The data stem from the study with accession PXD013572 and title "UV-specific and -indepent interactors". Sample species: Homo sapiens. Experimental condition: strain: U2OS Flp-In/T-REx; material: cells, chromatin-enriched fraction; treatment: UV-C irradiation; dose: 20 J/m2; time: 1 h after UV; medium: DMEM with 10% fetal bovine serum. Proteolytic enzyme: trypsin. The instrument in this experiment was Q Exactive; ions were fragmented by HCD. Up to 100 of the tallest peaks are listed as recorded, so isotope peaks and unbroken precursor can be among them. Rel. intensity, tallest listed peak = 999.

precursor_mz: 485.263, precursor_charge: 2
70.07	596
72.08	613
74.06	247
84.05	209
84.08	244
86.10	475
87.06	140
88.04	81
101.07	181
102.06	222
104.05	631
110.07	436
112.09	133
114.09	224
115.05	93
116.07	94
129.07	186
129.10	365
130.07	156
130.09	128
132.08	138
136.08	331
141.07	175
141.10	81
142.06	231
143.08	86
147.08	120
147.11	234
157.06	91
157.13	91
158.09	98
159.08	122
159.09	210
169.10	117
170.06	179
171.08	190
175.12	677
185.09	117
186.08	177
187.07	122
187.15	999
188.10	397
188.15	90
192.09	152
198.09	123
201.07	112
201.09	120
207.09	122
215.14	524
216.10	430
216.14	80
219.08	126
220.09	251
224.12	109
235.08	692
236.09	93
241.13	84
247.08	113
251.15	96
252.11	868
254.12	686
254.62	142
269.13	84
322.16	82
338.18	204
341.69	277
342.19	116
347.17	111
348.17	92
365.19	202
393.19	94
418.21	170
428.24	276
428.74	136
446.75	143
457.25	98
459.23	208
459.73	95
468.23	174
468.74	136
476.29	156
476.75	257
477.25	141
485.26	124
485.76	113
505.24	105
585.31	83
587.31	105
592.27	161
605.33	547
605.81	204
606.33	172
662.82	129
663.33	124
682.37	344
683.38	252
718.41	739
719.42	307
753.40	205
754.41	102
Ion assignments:
- immonium T, 74.06
- immonium E-H2O, 84.05
- immonium L/I, 86.10
- a1+, 87.06
- immonium E, 102.06
- immonium H, 110.07
- immonium R-NH3, 112.09
- y1-NH3+, 158.09
- y1+, 175.12
- a2+, 224.12
- b2-NH3+, 235.08
- b2-NH3+ 13C, 236.09
- b2+, 252.11
- b3+, 365.19
- y7++, 428.24
- y7++ 13C, 428.74
- y4+, 476.29
- precursor-NH3++, 476.75
- precursor-NH3++ 13C, 477.25
- y5-H2O+, 587.31
- y5+, 605.33
- y5+ 13C, 606.33
- y6+, 718.41
- y6+ 13C, 719.42
Candidate: NHLETLSR
Confidence in the match: confident
Next best: none close
Mods: none
Formula: C40H68N14O14
Calculated mass: 968.5039 Da
Matched intensity: 33%
Backbone bonds with an ion: 5 of 7
Measured neutral mass: 968.511 Da
Residues the ladder does not order: T5-S7